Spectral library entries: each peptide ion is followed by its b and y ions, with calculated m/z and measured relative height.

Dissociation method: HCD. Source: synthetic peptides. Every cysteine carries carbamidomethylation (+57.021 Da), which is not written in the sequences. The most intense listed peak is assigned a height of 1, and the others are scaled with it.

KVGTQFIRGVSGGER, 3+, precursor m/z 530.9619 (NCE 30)
175.119(0.04) <y1>, 228.171(0.03) <b2>, 505.237(0.02) <y5>, 539.294(0.02) <y10++>, 603.323(0.04) <y11++>
653.847(0.04) <y12++>, 661.326(0.02) <y7>, 682.357(1.00) <y13++>, 708.883(0.01) <b14++>, 731.892(0.69) <y14++>

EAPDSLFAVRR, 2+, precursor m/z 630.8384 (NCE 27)
175.119(0.19) <y1>, 201.087(0.04) <b2>, 381.243(0.01) <y6++>, 424.759(1.00) <y7++>, 430.288(0.01) <y3>
501.326(0.02) <y4>, 530.799(0.64) <y9++>, 566.317(0.63) <y10++>, 648.394(0.05) <y5>, 761.478(0.01) <y6>
848.510(0.02) <y7>, 963.537(0.02) <y8>, 1060.590(0.03) <y9>, 1086.558(0.11) <b10>

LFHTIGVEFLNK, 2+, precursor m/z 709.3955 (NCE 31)
147.113(0.28) <y1>, 261.160(0.54) <b2>, 374.240(0.17) <y3>, 398.219(0.63) <b3>, 499.266(0.30) <b4>
521.308(0.20) <y4>, 522.779(0.02) <b9++>, 579.319(1.00) <y10++>, 612.350(0.09) <b5>, 650.351(0.14) <y5>
652.854(0.15) <y11++>, 669.372(0.07) <b6>, 749.419(0.07) <y6>, 768.440(0.10) <b7>, 806.441(0.52) <y7>
897.483(0.22) <b8>, 919.525(0.40) <y8>, 1020.572(0.56) <y9>, 1044.551(0.15) <b9>, 1157.635(0.23) <b10>
1271.678(0.04) <b11>

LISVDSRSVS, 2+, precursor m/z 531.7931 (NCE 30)
106.050(0.04) <y1>, 205.118(0.05) <y2>, 227.175(0.28) <b2>, 314.207(0.05) <b3>, 479.272(0.02) <b9++>
535.283(0.15) <y5>, 650.310(0.18) <y6>, 749.379(0.09) <y7>, 836.411(1.00) <y8>, 858.468(0.02) <b8>
949.495(0.05) <y9>

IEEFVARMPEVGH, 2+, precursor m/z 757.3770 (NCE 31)
156.077(1.00) <y1>, 213.098(0.52) <y2>, 243.134(0.24) <b2>, 312.167(0.15) <y3>, 372.177(0.16) <b3>
519.245(0.06) <b4>, 538.262(0.16) <y5>, 571.792(0.05) <y10++>, 636.314(0.15) <y11++>, 669.302(0.06) <y6>
700.835(0.13) <y12++>, 825.404(0.10) <y7>, 845.452(0.09) <b7>, 896.441(0.24) <y8>, 976.492(0.11) <b8>
995.509(0.16) <y9>, 1142.578(0.12) <y10>, 1202.587(0.29) <b10>, 1271.620(0.15) <y11>, 1301.656(0.20) <b11>
1358.677(0.34) <b12>, 1400.663(0.04) <y12>

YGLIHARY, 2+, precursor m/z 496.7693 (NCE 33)
182.081(0.15) <y1>, 221.092(0.24) <b2>, 273.643(0.35) <y4++>, 328.182(0.01) <b6++>, 330.185(0.17) <y5++>
334.176(0.33) <b3>, 338.182(0.08) <y2>, 386.727(0.04) <y6++>, 406.232(0.04) <b7++>, 409.219(0.36) <y3>
415.238(0.25) <y7++>, 546.278(1.00) <y4>, 584.319(0.02) <b5>, 659.362(0.40) <y5>, 772.446(0.07) <y6>
829.468(0.18) <y7>

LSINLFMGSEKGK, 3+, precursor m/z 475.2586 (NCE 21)
201.123(0.19) <b2>, 204.134(0.01) <y2>, 303.166(0.02) <y6++>, 368.687(0.05) <y7++>, 428.250(0.04) <b4>
442.221(0.06) <y8++>, 498.763(0.06) <y9++>, 541.334(0.04) <b5>, 548.304(0.02) <y5>, 555.784(0.32) <y10++>
605.325(0.17) <y6>, 612.326(0.80) <y11++>, 655.842(1.00) <y12++>, 688.403(0.03) <b6>, 736.366(0.13) <y7>
883.434(0.07) <y8>, 996.518(0.02) <y9>, 1110.561(0.01) <y10>

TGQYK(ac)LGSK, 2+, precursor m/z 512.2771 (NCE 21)
147.113(0.07) <y1>, 159.076(0.21) <b2>, 234.145(0.11) <y2>, 287.135(0.38) <b3>, 291.166(0.35) <y3>
404.250(0.34) <y4>, 433.243(0.64) <y7++>, 450.198(0.11) <b4>, 461.753(0.25) <y8++>, 574.356(0.38) <y5>
620.304(0.11) <b5>, 733.388(0.14) <b6>, 737.419(1.00) <y6>, 790.409(0.04) <b7>, 865.478(0.24) <y7>
877.441(0.04) <b8>, 922.499(0.16) <y8>

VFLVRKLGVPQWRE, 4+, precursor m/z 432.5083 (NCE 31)
148.060(0.03) <y1>, 247.144(0.22) <b2>, 304.162(0.11) <y2>, 358.180(0.77) <y5++>, 360.228(0.04) <b3>
370.578(0.01) <b10+++>, 436.225(0.02) <y7++>, 457.303(0.10) <b8++>, 490.241(1.00) <y3>, 494.296(0.08) <y12+++>
506.837(0.04) <b9++>, 543.319(0.16) <y13+++>, 618.299(0.38) <y4>, 634.865(0.01) <y10++>, 684.399(0.08) <y11++>
715.352(0.52) <y5>, 740.941(0.04) <y12++>, 743.493(0.01) <b6>, 871.442(0.03) <y7>, 913.598(0.24) <b8>
1012.667(0.03) <b9>

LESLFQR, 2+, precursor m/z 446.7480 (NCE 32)
175.119(0.10) <y1>, 243.134(0.19) <b2>, 303.178(0.06) <y2>, 330.166(0.04) <b3>, 450.246(0.19) <y3>
563.330(0.11) <y4>, 650.362(1.00) <y5>, 779.405(0.32) <y6>

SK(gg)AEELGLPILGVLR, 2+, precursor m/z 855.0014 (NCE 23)
175.119(0.05) <y1>, 288.203(0.06) <y2>, 330.177(0.23) <b2>, 387.271(0.02) <y3>, 401.214(0.17) <b3>
444.293(0.15) <y4>, 530.257(0.13) <b4>, 557.377(0.10) <y5>, 659.299(0.20) <b5>, 670.461(0.01) <y6>
767.514(1.00) <y7>, 772.384(0.55) <b6>, 811.485(0.02) <y14++>, 829.405(0.13) <b7>, 880.598(0.16) <y8>
937.619(0.71) <y9>, 942.489(0.78) <b8>, 1050.703(0.27) <y10>, 1152.626(0.06) <b10>, 1179.746(0.16) <y11>
1265.710(0.09) <b11>, 1308.789(0.17) <y12>, 1322.731(0.02) <b12>, 1379.826(0.31) <y13>, 1421.800(0.05) <b13>
1534.884(0.04) <b14>

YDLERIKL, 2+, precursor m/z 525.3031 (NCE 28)
132.102(0.31) <y1>, 260.197(0.25) <y2>, 279.098(0.79) <b2>, 329.716(0.05) <y5++>, 339.166(0.03) <b5++>
373.281(0.04) <y3>, 386.258(0.63) <y6++>, 392.182(0.09) <b3>, 443.771(0.28) <y7++>, 459.756(0.41) <b7++>
529.382(0.21) <y4>, 658.425(0.58) <y5>, 677.325(0.24) <b5>, 771.509(1.00) <y6>, 790.409(0.40) <b6>
886.536(0.86) <y7>, 918.504(0.21) <b7>

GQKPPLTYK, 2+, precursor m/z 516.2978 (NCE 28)
147.113(0.04) <y1>, 186.087(0.15) <b2>, 310.176(0.04) <y2>, 314.182(0.02) <b3>, 359.710(0.02) <y6++>
411.224(0.04) <y3>, 423.758(0.14) <y7++>, 508.288(0.04) <b5>, 621.361(0.07) <y5>, 718.413(1.00) <y6>
722.420(0.03) <b7>, 846.508(0.16) <y7>, 885.483(0.02) <b8>